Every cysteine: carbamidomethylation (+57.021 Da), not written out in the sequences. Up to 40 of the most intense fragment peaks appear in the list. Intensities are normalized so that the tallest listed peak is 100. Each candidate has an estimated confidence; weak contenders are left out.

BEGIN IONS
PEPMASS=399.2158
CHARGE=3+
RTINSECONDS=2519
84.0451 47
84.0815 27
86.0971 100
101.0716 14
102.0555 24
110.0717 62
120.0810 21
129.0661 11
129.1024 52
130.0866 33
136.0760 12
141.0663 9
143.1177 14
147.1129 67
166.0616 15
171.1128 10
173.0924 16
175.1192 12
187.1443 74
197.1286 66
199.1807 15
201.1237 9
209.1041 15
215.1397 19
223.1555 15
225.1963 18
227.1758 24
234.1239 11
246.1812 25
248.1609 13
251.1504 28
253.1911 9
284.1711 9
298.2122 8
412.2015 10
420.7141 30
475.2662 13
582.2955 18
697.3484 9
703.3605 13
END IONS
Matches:
* ELLHAQEEVK, probability 90%
Molecular formula: C52H86N14O18 | Explained intensity: 54% | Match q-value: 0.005 | Source protein: Probable 26S proteasome regulatory subunit 6B (rpt-3, P46502) | Species: Caenorhabditis elegans | Observed mass: 1194.626 Da | Order not shown by the fragments: E1-L3, A5-E8
Explained peaks:
147.1129,y1
246.1812,y2
703.3605,y6
420.7141,y7 2+
129.1024,y1-H2O
130.0866,y1-NH3
412.2015,y7-NH3 2+
475.2662,b4-H2O
102.0555,a1
215.1397,a2
84.0451,imm E-H2O
84.0815,imm K-NH3
86.0971,imm L/I
101.0716,imm Q
110.0717,imm H

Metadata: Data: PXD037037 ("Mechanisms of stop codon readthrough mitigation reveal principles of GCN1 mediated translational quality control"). Species in the dataset: Caenorhabditis elegans and Homo sapiens. Digestion was done with trypsin. Mass spectrometer Q Exactive HF, fragmentation HCD.